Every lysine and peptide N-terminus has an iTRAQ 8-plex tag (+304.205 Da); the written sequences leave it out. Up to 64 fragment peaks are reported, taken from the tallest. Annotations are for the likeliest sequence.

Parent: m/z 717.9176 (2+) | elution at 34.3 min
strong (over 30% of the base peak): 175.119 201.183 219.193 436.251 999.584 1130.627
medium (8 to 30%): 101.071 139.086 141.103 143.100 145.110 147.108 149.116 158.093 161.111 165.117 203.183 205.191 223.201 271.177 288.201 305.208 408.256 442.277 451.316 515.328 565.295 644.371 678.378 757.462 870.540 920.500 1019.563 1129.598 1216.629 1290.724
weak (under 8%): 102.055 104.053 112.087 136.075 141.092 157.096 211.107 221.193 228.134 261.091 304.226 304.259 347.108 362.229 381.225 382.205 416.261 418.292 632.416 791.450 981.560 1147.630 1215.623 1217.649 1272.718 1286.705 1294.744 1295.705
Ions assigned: 101.071: immonium Q, 102.055: immonium E, 104.053: immonium M, 112.087: immonium R-NH3, 158.093: y1-NH3, 175.119: y1, 228.134: internal-VQ, 271.177: y2-NH3, 288.201: y2, 408.256: a1, 416.261: y3, 436.251: b1, 515.328: y4, 565.295: b2, 644.371: y5, 678.378: b3, 757.462: y6, 791.450: b4, 870.540: y7, 920.500: b5, 981.560: y8-H2O, 999.584: y8, 1019.563: b6, 1147.630: b7
Ranking:
* MELLEVQLR, confident, 99%
Mods: only the fixed ones; Precursor mass error: -0.9 ppm; Backbone bonds with an ion: 8 of 8; Precursor neutral mass: 1433.821 Da

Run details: In terms of species, the sample is from Acanthochromis polyacanthus. The sample: material: whole brain; time: juvenile, 5 weeks old; extract: protein, tryptic peptides, SCX fractionated; mixed channels: control and elevated CO2 (short-term, long-term, inter-generational) for sensitive and tolerant parental phenotypes. Proteolytic enzyme: trypsin. Instrument of acquisition: Q Exactive HF.